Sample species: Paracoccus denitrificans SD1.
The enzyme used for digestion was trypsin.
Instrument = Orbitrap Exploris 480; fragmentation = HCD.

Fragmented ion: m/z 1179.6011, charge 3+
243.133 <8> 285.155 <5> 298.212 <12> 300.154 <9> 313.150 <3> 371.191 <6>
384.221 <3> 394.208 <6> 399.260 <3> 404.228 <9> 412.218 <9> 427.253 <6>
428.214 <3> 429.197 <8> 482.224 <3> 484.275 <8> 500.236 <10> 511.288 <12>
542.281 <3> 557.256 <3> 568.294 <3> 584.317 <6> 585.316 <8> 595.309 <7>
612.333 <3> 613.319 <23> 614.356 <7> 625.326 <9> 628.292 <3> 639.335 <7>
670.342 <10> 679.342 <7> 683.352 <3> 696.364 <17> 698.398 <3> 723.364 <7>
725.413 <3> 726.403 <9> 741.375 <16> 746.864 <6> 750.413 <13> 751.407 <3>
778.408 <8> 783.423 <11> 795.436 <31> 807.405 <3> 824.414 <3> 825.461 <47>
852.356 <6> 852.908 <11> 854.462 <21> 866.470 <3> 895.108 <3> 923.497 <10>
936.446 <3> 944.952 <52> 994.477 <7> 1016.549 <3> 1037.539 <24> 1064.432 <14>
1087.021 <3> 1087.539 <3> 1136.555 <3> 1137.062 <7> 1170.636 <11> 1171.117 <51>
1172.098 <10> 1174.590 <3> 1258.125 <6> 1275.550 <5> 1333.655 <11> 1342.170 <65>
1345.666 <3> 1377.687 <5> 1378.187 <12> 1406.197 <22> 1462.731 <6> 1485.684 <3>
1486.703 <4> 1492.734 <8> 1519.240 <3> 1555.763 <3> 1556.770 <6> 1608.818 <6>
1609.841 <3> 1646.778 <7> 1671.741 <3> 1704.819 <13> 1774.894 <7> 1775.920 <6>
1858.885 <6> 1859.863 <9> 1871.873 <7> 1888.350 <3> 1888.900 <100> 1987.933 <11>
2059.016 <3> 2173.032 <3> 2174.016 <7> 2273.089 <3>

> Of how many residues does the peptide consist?
Residues: 36.

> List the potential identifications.
1. AILEGELGAPAGSVVNAVPSPDFGGGHPDPNPIWAK, probability 0.99

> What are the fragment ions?
internal-LE at 243.133, internal-VNA at 285.155, b3 at 298.212, internal-LEG at 300.154, internal-PAGS at 313.150, internal-ELGA at 371.191, internal-VVNA at 384.221, a4 at 399.260, y3 at 404.228, internal-PAGSV at 412.218, b4 at 427.253, internal-LEGE at 429.197, b5 at 484.275, internal-PAGSVV at 511.288, b6-H2O at 595.309, b6 at 613.319, y5 at 614.356, b7 at 726.403, y14(2+) at 746.864, b8 at 783.423, y7 at 825.461, y16(2+) at 852.908, b9 at 854.462, y18-NH3(2+) at 936.446, y18(2+) at 944.952, y19(2+) at 994.477, y9 at 1037.539, y21(2+) at 1087.021, y22(2+) at 1136.555, y22(2+)+i at 1137.062, y10 at 1174.590, y25(2+) at 1258.125, y27-NH3(2+) at 1333.655, y27(2+) at 1342.170, y13 at 1345.666, y28(2+) at 1377.687, y28(2+)+i at 1378.187, y29(2+) at 1406.197, y30(2+) at 1462.731, y14 at 1492.734, y32(2+) at 1555.763, y16 at 1704.819, y18-NH3 at 1871.873, y18 at 1888.900, y19 at 1987.933, y20 at 2059.016, y21 at 2173.032

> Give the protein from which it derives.
phosphoglucomutase (alpha-D-glucose-1,6-bisphosphate-dependent) (Pden_4423, A1BAE3), residues 223 to 258.